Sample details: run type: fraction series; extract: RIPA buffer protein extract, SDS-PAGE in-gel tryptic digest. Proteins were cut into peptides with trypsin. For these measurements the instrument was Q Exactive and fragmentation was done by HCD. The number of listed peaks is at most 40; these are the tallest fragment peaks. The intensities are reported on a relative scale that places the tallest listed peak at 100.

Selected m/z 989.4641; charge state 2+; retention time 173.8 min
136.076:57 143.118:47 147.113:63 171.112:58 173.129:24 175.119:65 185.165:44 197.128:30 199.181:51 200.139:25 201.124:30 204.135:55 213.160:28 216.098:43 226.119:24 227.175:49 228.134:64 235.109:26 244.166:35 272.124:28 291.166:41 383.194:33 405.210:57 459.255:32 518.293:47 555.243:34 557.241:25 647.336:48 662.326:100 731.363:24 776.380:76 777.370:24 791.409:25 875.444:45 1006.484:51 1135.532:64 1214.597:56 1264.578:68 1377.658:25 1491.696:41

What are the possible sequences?
1) VAGSGDGGLEEMVEELNSGK	probable, 90%

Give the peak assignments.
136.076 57 n/a
143.118 47 a2
147.113 63 y1
171.112 58 b2
173.129 24 n/a
175.119 65 n/a
185.165 44 n/a
197.128 30 n/a
199.181 51 n/a
200.139 25 a3
201.124 30 n/a
204.135 55 y2
213.160 28 n/a
216.098 43 int AGS
226.119 24 n/a
227.175 49 n/a
228.134 64 b3
235.109 26 n/a
244.166 35 n/a
272.124 28 n/a
291.166 41 y3
383.194 33 n/a
405.210 57 y4
459.255 32 n/a
518.293 47 y5
555.243 34 n/a
557.241 25 n/a
647.336 48 y6
662.326 100 n/a
731.363 24 n/a
776.380 76 y7
777.370 24 n/a
791.409 25 n/a
875.444 45 y8
1006.484 51 y9
1135.532 64 y10
1214.597 56 n/a
1264.578 68 y11
1377.658 25 y12
1491.696 41 y14